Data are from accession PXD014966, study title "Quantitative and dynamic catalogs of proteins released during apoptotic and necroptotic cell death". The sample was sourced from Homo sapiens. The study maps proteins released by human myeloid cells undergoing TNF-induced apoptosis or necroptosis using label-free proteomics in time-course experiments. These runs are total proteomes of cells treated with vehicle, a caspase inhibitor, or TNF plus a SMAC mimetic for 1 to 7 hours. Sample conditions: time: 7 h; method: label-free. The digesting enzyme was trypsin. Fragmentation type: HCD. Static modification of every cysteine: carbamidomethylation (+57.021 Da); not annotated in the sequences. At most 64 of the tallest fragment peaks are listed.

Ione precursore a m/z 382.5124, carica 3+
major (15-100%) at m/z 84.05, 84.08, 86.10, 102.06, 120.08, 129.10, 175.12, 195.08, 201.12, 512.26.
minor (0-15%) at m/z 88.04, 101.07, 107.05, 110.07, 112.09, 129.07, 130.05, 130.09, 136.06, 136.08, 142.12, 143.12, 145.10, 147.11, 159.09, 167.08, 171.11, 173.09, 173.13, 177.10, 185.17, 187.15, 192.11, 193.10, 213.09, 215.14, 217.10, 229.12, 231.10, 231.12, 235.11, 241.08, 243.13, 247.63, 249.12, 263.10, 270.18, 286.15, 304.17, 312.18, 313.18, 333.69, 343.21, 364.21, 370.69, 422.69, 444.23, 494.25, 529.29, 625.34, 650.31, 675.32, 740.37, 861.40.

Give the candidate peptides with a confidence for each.
EEFDLEAHR
Certainty: confident, 99%

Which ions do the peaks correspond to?
| m/z | ion |
|---|---|
| 175.12 | y1 +R |
| 312.18 | y2 +H |
| 192.11 | y3²⁺ +A |
| 512.26 | y4 +E |
| 625.34 | y5 +L |
| 313.18 | y5²⁺ |
| 740.37 | y6 +D |
| 370.69 | y6²⁺ |
| 444.23 | y7²⁺ +F |
| 494.25 | y4-H2O |
| 247.63 | y4-H2O²⁺ |
| 304.17 | y5-H2O²⁺ |
| 241.08 | b2-H2O |
| 102.06 | a1 |
| 231.10 | a2 |
| 201.12 | internal DL-CO |
| 215.14 | internal LE-CO |
| 229.12 | internal DL |
| 235.11 | internal FD-CO |
| 243.13 | internal LE |
| 263.10 | internal FD |
| 84.05 | Imm-E-H2O |
| 86.10 | Imm-L/I |
| 88.04 | Imm-D |
| 110.07 | Imm-H |
| 112.09 | Imm-R-NH3 |
| 120.08 | Imm-F |

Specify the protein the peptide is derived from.
Transcriptional adapter 1 (TADA1, Q96BN2), residues 41 to 49.

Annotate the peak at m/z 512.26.
The peak at m/z 512.26 comes from y4, that is, the last 4 residues (EAHR), charge 1+.